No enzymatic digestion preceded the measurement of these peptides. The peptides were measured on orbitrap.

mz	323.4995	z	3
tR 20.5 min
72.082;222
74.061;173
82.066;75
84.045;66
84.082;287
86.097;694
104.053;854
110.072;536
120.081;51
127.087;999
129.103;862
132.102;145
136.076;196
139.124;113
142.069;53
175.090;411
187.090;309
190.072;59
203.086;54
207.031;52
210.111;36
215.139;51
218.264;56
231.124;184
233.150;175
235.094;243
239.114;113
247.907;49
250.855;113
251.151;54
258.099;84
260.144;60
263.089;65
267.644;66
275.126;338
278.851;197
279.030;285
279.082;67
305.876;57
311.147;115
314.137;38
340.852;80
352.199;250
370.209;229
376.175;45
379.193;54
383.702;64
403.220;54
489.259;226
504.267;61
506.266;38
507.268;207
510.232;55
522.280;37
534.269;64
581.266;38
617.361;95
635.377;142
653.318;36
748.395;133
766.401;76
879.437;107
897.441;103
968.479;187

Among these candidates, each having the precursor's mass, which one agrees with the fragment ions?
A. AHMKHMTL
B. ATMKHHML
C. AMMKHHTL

Answer: C, AMMKHHTL.

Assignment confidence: near certain
Peak annotations:
74.061,immonium T
84.082,immonium K-NH3
86.097,immonium L/I
104.053,immonium M
110.072,immonium H
132.102,y1+
175.090,a2+
203.086,b2+
215.139,y2-H2O+
233.150,y2+
235.094,int(MM-CO)
239.114,int(HT)
260.144,int(MK)
263.089,int(MM)
275.126,int(HH)
352.199,y3-H2O+
370.209,y3+
376.175,int(HHT)
383.702,y6++
403.220,int(KHH)
489.259,y4-H2O+
504.267,int(KHHT)
507.268,y4+
581.266,b5-H2O+
617.361,y5-H2O+
748.395,y6-H2O+
766.401,y6+
879.437,y7-H2O+
897.441,y7+
968.479,parent+